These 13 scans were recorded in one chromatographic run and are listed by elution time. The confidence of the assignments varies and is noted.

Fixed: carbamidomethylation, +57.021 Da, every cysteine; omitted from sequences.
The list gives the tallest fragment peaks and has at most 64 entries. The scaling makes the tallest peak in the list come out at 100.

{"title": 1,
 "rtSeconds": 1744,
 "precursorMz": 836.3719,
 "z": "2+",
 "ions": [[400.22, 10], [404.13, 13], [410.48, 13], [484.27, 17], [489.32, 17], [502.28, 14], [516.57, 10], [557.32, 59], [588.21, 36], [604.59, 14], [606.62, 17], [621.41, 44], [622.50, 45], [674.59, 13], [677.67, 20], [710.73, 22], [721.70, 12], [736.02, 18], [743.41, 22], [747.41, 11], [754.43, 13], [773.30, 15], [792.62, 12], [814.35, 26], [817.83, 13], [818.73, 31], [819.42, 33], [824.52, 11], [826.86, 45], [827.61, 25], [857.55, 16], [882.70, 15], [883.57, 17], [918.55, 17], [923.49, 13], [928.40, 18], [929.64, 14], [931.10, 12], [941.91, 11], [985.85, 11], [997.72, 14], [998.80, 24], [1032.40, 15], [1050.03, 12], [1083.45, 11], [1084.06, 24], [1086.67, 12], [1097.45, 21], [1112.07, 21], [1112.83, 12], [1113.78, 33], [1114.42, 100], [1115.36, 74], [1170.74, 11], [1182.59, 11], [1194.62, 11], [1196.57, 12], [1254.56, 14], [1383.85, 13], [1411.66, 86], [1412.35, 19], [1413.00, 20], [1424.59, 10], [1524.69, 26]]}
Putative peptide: GTVCAANDFNPDADAK[Label:13C(6)], likely
Precursor neutral mass: 1670.729 Da
Peaks accounted for: 400.22: b4-H2O+, 489.32: b5+, 622.50: y6+, 883.57: y8+, 1032.40: b10-H2O+, 1254.56: y12+

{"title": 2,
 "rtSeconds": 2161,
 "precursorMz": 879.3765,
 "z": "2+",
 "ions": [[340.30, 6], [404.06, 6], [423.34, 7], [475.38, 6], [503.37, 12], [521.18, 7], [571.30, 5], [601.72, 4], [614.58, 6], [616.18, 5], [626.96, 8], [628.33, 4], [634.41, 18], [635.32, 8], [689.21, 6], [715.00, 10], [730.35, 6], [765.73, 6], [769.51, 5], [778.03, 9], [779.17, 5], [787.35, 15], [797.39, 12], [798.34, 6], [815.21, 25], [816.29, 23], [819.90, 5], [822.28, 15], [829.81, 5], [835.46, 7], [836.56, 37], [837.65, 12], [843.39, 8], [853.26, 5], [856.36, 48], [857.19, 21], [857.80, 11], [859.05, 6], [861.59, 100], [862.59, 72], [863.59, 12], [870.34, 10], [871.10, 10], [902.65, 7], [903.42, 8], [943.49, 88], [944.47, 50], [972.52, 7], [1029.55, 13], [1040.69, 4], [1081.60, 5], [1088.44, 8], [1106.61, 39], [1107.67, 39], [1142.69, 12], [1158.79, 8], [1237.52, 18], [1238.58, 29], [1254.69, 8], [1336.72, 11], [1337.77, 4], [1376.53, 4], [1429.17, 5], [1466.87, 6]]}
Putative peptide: EYEVMYSPSCETTR[Label:13C(6)], probable
PTMs: a heavy SILAC label on R14
Molecular formula: C67[13C]6H110N18O28S2
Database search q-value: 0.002
Organism: Mus musculus
Precursor neutral mass: 1756.738 Da
Peaks accounted for: 404.06: b3-H2O+, 503.37: b4-H2O+, 521.18: b4+, 634.41: b5-H2O+, 635.32: b5-H2O+ 13C, 787.35: a6+, 797.39: b6-H2O+, 798.34: b6-H2O+ 13C, 815.21: b6+, 856.36: y7+, 857.19: y7+ 13C, 870.34: parent-H2O++, 943.49: y8+, 944.47: y8+ 13C, 1088.44: y9-H2O+, 1106.61: y9+, 1237.52: y10+, 1336.72: y11+, 1337.77: y11+ 13C

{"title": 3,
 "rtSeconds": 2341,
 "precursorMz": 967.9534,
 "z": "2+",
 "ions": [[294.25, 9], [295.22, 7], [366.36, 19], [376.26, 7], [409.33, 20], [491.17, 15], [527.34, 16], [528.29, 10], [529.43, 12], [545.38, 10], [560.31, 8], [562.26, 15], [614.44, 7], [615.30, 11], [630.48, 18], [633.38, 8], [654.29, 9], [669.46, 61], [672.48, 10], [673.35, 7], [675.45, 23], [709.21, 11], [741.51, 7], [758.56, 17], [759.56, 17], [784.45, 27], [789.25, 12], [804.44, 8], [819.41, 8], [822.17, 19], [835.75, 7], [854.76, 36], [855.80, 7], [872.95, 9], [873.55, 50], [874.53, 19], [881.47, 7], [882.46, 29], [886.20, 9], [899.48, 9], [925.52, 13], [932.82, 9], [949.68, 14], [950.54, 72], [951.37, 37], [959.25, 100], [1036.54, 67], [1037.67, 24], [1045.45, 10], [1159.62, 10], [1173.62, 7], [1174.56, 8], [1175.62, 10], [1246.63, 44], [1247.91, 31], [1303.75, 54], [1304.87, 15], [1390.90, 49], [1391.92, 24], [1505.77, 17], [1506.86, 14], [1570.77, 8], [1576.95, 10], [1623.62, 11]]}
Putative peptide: QVMADSGPIYDQTYAGGR[Label:13C(6)], confident
PTMs: a heavy SILAC label on R18
Molecular formula: C76[13C]6H125N23O29S
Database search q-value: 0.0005
Organism: Mus musculus
Precursor neutral mass: 1933.892 Da
Peaks accounted for: 366.36: y4+, 527.34: b5-H2O+, 529.43: y5+, 545.38: b5+, 614.44: b6-H2O+, 615.30: b6-NH3+, 630.48: y6+, 672.48: b7-NH3+, 741.51: y7-NH3+, 758.56: y7+, 789.25: y15++, 854.76: y16++, 873.55: y8+, 874.53: y8+ 13C, 881.47: b9-H2O+, 882.46: b9-NH3+, 899.48: b9+, 959.25: parent-H2O++, 1036.54: y9+, 1037.67: y9+ 13C, 1159.62: b11-H2O+, 1246.63: y11+, 1303.75: y12+, 1304.87: y12+ 13C, 1390.90: y13+, 1391.92: y13+ 13C, 1505.77: y14+, 1506.86: y14+ 13C, 1576.95: y15+

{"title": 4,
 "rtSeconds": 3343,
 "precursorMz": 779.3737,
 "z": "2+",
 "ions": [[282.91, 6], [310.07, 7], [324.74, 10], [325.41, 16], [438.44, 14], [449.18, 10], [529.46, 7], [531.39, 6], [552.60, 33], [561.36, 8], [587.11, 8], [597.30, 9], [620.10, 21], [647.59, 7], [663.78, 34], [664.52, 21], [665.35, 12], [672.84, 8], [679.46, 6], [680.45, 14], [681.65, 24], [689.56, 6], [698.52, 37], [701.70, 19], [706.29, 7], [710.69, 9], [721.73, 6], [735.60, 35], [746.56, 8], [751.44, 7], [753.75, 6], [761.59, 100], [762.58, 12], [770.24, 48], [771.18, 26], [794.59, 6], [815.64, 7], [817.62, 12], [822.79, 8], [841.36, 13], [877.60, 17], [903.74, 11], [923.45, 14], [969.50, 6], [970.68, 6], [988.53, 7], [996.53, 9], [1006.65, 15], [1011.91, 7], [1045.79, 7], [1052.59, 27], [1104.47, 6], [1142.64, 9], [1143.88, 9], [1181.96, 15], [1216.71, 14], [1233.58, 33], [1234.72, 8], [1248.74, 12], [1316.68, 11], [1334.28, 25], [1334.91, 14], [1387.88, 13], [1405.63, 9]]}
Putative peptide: GSTMEEELENITAK[Label:13C(6)], confident
PTMs: a heavy SILAC label on K14
Molecular formula: C57[13C]6H106N16O27S
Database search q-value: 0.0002
Organism: Mus musculus
Precursor neutral mass: 1556.733 Da
Peaks accounted for: 325.41: y3+, 438.44: y4+, 552.60: y5+, 664.52: y6-NH3+, 681.65: y6+, 698.52: y12-H2O++, 746.56: b7-H2O+, 770.24: parent-H2O++, 794.59: y7+, 877.60: b8+, 988.53: b9-H2O+, 1006.65: b9+, 1052.59: y9+, 1181.96: y10+, 1216.71: b11-NH3+, 1233.58: b11+, 1234.72: b11+ 13C, 1316.68: b12-H2O+, 1334.91: b12+, 1387.88: b13-H2O+, 1405.63: b13+

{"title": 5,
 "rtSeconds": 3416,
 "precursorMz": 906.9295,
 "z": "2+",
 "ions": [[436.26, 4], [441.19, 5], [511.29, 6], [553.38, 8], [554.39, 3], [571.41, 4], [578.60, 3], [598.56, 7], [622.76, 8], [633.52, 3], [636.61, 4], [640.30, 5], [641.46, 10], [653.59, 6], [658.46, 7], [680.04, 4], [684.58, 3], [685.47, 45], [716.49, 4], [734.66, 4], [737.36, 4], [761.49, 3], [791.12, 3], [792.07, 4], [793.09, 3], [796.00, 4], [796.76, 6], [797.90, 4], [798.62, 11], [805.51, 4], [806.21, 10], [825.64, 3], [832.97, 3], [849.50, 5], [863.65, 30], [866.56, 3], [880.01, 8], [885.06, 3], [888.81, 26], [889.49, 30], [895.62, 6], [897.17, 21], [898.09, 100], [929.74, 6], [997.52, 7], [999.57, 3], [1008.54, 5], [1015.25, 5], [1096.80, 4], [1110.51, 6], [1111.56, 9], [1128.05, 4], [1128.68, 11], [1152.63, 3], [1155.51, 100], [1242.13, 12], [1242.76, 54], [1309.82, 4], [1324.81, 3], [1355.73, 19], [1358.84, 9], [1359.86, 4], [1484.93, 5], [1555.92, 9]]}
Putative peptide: QEAELSPEMISSGSWR[Label:13C(6)], confident
PTMs: a heavy SILAC label on R16
Molecular formula: C70[13C]6H119N21O28S
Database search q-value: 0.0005
Organism: Mus musculus
Precursor neutral mass: 1811.844 Da
Peaks accounted for: 441.19: b4-NH3+, 511.29: y4+, 553.38: b5-H2O+, 571.41: b5+, 578.60: y10++, 598.56: y5+, 640.30: b6-H2O+, 641.46: b6-NH3+, 658.46: b6+, 685.47: y6+, 737.36: b7-H2O+, 798.62: y7+, 866.56: b8-H2O+, 898.09: parent-H2O++, 929.74: y8+, 997.52: b9-H2O+, 1111.56: b10-NH3+, 1128.68: b10+, 1155.51: y10+, 1242.76: y11+, 1355.73: y12+, 1484.93: y13+, 1555.92: y14+

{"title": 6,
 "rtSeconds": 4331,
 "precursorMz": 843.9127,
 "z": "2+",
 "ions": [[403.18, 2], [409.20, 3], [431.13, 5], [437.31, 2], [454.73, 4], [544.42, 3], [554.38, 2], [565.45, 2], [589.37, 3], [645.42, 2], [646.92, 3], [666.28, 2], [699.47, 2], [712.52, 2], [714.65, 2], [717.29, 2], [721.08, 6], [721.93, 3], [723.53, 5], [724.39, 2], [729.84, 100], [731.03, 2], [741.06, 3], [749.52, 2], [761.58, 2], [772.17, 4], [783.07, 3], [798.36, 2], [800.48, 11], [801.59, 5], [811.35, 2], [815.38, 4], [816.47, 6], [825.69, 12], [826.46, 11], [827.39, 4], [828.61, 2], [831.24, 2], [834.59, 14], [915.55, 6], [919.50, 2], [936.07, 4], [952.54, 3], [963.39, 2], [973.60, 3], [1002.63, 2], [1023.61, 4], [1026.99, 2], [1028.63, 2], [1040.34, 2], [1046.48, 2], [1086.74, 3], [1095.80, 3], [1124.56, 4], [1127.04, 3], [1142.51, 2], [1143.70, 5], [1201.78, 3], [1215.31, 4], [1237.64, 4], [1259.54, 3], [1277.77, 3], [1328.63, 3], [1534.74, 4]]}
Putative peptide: EVPFADLSNMEIGMK[Label:13C(6)], confident
PTMs: a heavy SILAC label on K15
Molecular formula: C67[13C]6H117N17O24S2
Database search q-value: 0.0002
Organism: Mus musculus
Precursor neutral mass: 1685.811 Da
Peaks accounted for: 437.31: y4-NH3+, 544.42: b5+, 565.45: y5-H2O+, 729.84: y13++, 834.59: parent-H2O++, 915.55: y8+, 973.60: b9+, 1028.63: y9+, 1086.74: b10-H2O+, 1143.70: y10+, 1328.63: b12-H2O+, 1534.74: b14+

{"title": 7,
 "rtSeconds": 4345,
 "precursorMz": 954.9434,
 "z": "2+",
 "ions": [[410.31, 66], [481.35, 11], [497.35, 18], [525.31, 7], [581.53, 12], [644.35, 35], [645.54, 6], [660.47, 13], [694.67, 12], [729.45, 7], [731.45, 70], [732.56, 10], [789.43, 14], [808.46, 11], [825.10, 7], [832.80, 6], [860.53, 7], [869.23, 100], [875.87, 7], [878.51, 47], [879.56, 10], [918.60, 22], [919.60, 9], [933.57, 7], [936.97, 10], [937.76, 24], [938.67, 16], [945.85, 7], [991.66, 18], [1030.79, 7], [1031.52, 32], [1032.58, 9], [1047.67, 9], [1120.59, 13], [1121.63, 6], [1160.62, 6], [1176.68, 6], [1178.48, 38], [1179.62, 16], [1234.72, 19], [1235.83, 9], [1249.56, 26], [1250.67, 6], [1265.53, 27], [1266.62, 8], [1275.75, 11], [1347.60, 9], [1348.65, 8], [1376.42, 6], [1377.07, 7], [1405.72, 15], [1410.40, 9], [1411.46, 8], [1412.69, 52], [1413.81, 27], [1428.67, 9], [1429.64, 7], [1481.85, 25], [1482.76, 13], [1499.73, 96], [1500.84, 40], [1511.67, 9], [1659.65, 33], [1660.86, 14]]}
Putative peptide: GDPQVYEELFSYACPK[Label:13C(6)], confident
PTMs: a heavy SILAC label on K16
Molecular formula: C80[13C]6H123N19O28S
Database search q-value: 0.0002
Organism: Mus musculus
Precursor neutral mass: 1907.872 Da
Peaks accounted for: 410.31: y3+, 481.35: y4+, 497.35: b5+, 644.35: y5+, 645.54: y5+ 13C, 660.47: b6+, 731.45: y6+, 732.56: y6+ 13C, 789.43: b7+, 860.53: y7-H2O+, 869.23: y14++, 878.51: y7+, 879.56: y7+ 13C, 918.60: b8+, 919.60: b8+ 13C, 945.85: parent-H2O++, 991.66: y8+, 1031.52: b9+, 1032.58: b9+ 13C, 1120.59: y9+, 1121.63: y9+ 13C, 1160.62: b10-H2O+, 1178.48: b10+, 1179.62: b10+ 13C, 1249.56: y10+, 1250.67: y10+ 13C, 1265.53: b11+, 1266.62: b11+ 13C, 1412.69: y11+, 1413.81: y11+ 13C, 1428.67: b12+, 1429.64: b12+ 13C, 1481.85: b13-H2O+, 1499.73: b13+, 1500.84: b13+ 13C, 1511.67: y12+, 1659.65: b14+

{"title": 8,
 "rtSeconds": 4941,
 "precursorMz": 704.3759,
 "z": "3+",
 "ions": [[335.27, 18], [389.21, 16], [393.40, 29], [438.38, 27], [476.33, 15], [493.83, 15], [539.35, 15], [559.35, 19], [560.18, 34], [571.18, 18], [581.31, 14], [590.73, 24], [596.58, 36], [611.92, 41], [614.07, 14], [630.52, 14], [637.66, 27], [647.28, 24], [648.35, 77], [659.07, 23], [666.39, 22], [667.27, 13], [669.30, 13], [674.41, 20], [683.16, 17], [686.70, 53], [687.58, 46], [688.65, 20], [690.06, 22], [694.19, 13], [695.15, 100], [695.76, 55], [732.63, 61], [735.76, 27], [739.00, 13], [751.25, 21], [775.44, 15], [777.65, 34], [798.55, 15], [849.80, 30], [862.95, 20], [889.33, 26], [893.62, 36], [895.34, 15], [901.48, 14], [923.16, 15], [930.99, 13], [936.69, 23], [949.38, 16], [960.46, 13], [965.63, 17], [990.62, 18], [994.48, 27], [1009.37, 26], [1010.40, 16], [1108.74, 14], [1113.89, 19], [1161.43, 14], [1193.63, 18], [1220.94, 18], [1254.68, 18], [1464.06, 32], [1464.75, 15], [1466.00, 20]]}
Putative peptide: FLEVQYLTGGLIEPDTPGR[Label:13C(6)], possible
Precursor neutral mass: 2110.106 Da
Peaks accounted for: 335.27: y3+, 559.35: y11++, 630.52: y6-H2O+, 648.35: y6+, 659.07: b12-H2O++, 666.39: y13++, 732.63: b13++, 777.65: y7+, 889.33: b16++, 893.62: b7+, 994.48: b8+, 1108.74: b10+, 1464.06: b13+

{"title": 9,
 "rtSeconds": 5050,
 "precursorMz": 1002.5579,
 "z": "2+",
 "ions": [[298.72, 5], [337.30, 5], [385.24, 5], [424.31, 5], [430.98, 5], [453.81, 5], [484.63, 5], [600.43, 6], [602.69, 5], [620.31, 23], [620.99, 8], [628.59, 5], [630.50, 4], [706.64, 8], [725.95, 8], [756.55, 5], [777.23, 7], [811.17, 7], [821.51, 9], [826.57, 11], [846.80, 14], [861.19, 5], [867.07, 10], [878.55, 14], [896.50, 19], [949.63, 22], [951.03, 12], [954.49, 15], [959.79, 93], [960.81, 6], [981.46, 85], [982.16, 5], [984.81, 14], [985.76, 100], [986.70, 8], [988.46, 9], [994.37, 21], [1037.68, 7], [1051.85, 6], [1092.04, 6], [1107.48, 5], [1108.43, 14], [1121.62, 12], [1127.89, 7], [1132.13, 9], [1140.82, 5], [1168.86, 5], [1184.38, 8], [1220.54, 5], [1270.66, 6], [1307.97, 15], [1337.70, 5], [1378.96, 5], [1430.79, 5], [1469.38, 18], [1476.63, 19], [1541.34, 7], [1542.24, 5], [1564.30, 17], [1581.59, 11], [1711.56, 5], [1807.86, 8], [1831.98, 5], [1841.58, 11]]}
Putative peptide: AAELIANSLATAGDGLIELR[Label:13C(6)], probable
PTMs: a heavy SILAC label on R20
Molecular formula: C80[13C]6H148N24O30
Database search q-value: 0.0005
Precursor neutral mass: 2003.101 Da
Peaks accounted for: 385.24: b4+, 706.64: y6+, 821.51: y7+, 867.07: y17++, 878.55: y8+, 949.63: y9+, 954.49: b10+, 994.37: parent-NH3++, 1037.68: b11-H2O+, 1121.62: y11+, 1270.66: a14+, 1337.70: b15-H2O+

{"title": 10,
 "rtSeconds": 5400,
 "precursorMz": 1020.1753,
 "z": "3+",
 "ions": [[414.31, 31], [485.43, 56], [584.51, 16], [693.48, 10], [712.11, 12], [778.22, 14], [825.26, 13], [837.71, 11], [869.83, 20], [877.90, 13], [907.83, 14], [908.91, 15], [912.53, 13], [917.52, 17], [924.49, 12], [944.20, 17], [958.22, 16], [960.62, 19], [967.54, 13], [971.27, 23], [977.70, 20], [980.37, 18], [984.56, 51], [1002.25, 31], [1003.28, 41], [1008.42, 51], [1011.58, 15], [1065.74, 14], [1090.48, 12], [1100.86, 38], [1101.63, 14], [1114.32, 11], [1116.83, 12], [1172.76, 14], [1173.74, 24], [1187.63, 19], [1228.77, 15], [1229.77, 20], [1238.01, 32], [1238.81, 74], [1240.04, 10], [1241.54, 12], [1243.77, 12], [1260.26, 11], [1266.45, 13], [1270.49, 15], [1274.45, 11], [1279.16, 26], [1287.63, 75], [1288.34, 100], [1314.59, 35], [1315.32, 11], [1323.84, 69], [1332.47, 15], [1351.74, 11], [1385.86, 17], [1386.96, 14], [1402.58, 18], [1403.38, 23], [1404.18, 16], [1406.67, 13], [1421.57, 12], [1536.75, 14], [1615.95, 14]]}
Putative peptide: TEDSGLQTQVIAAATQCALSTSQLVACTK[Label:13C(6)], probable
PTMs: a heavy SILAC label on K29
Molecular formula: C119[13C]6H214N36O48S2
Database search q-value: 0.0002
Organism: Mus musculus
Precursor neutral mass: 3057.504 Da
Peaks accounted for: 414.31: y3+, 485.43: y4+, 584.51: y5+, 693.48: b14++, 778.22: y14-H2O++, 837.71: y15++, 908.91: y17++, 912.53: y8+, 944.20: y18++, 960.62: b9+, 971.27: b19-H2O++, 980.37: b19++, 1100.86: y10+, 1114.32: y21++, 1172.76: b11+, 1228.77: y23++, 1238.01: b24++, 1243.77: b12+, 1287.63: b25++, 1385.86: b14+, 1386.96: b14+ 13C, 1403.38: b27++

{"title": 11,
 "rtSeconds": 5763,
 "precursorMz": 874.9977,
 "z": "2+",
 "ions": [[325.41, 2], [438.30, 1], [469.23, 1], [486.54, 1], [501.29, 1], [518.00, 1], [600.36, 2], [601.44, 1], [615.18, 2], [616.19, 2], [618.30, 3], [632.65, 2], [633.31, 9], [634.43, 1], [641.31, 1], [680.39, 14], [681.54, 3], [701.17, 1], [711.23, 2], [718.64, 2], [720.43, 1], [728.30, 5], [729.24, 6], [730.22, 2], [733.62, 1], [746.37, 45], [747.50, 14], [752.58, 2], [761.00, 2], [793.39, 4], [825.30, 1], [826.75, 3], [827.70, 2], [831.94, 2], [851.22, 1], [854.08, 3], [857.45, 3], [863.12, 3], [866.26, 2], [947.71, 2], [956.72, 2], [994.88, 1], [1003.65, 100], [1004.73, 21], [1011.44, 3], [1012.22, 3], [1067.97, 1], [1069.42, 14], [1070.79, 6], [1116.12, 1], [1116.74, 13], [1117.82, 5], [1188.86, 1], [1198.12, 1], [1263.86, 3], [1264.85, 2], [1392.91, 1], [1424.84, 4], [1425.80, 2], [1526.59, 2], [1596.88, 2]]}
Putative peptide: DLQEFIPLINQITAK[Label:13C(6)], confident
PTMs: a heavy SILAC label on K15
Molecular formula: C74[13C]6H131N19O24
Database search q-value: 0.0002
Organism: Mus musculus
Precursor neutral mass: 1747.981 Da
Peaks accounted for: 438.30: y4+, 615.18: b5-H2O+, 633.31: b5+, 634.43: b5+ 13C, 680.39: y6+, 681.54: y6+ 13C, 728.30: b6-H2O+, 729.24: b6-NH3+, 730.22: b6-NH3+ 13C, 746.37: b6+, 747.50: b6+ 13C, 793.39: y7+, 1003.65: y9+, 1004.73: y9+ 13C, 1069.42: b9+, 1116.74: y10+, 1117.82: y10+ 13C, 1263.86: y11+, 1264.85: y11+ 13C, 1424.84: b12+, 1425.80: b12+ 13C, 1596.88: b14+

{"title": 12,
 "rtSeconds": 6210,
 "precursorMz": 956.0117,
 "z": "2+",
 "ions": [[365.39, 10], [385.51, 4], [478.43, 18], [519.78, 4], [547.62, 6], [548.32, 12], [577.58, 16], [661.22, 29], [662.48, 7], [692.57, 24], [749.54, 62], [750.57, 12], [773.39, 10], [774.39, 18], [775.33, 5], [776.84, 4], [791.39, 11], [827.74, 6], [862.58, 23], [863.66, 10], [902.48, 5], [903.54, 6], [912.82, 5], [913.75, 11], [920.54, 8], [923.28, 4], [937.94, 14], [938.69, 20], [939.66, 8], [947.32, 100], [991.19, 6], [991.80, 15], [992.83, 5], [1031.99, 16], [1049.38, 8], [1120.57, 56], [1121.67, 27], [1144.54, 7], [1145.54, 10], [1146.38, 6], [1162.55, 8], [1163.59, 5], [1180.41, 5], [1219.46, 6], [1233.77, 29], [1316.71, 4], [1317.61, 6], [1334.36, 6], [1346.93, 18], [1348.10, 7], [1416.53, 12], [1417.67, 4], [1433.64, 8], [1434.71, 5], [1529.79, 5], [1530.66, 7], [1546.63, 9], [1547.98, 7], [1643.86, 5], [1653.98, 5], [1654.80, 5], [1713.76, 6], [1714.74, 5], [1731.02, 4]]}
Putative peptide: QESGYLIEEIGDVLLAR[Label:13C(6)], confident
PTMs: a heavy SILAC label on R17
Molecular formula: C78[13C]6H137N21O29
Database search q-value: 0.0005
Organism: Mus musculus
Precursor neutral mass: 1910.009 Da
Peaks accounted for: 365.39: y3+, 478.43: y4+, 548.32: b5-NH3+, 577.58: y5+, 661.22: b6-NH3+, 692.57: y6+, 749.54: y7+, 750.57: y7+ 13C, 773.39: b7-H2O+, 774.39: b7-NH3+, 775.33: b7-NH3+ 13C, 791.39: b7+, 827.74: y15++, 862.58: y8+, 863.66: y8+ 13C, 902.48: b8-H2O+, 903.54: b8-NH3+, 920.54: b8+, 947.32: parent-H2O++, 991.80: y9+, 992.83: y9+ 13C, 1049.38: b9+, 1120.57: y10+, 1121.67: y10+ 13C, 1144.54: b10-H2O+, 1145.54: b10-NH3+, 1146.38: b10-NH3+ 13C, 1162.55: b10+, 1163.59: b10+ 13C, 1219.46: b11+, 1233.77: y11+, 1316.71: b12-H2O+, 1317.61: b12-NH3+, 1346.93: y12+, 1348.10: y12+ 13C, 1433.64: b13+, 1434.71: b13+ 13C, 1529.79: b14-NH3+, 1546.63: b14+, 1653.98: y15+, 1654.80: y15+ 13C, 1731.02: b16+

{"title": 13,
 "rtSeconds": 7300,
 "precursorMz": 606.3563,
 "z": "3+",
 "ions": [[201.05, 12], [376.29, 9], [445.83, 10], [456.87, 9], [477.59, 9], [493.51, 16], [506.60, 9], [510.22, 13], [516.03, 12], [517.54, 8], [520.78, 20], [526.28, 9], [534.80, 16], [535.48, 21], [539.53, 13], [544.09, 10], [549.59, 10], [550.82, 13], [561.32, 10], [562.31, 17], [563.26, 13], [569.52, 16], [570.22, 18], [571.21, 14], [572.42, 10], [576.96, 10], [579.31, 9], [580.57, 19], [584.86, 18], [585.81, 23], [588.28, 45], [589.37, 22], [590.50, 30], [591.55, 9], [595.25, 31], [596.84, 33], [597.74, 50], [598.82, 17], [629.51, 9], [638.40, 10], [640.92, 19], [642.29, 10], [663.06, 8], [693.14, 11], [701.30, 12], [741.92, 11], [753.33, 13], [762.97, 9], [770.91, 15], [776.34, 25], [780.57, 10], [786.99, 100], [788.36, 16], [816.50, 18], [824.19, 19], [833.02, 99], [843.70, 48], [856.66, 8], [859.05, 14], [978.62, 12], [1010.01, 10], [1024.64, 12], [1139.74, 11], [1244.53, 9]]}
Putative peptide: DAQVVQVVLDGLSNILK[Label:13C(6)], possible
Precursor neutral mass: 1816.047 Da
Peaks accounted for: 493.51: y4+, 539.53: y10++, 580.57: y5+, 663.06: b13++, 824.19: b16-H2O++, 833.02: b16++, 978.62: y9+

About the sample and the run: Sample: Mus musculus. TtT/GF cells SILAC-labelled (light Arg/Lys vs 13C6 Arg/Lys); vehicle (light) mixed with TGFβ or SB431542 (heavy) samples; proteins fractionated into about 24 fractions; LC-MS/MS on LTQ Orbitrap. Sample conditions: strain: TtT/GF; material: cultured cells; silac mix: vehicle (light) and TGFβ (heavy); fraction: fraction 2. Digestion: trypsin. Note that the instrument was LTQ Orbitrap. Low-resolution MS/MS; allow 0.5 m/z on fragment masses.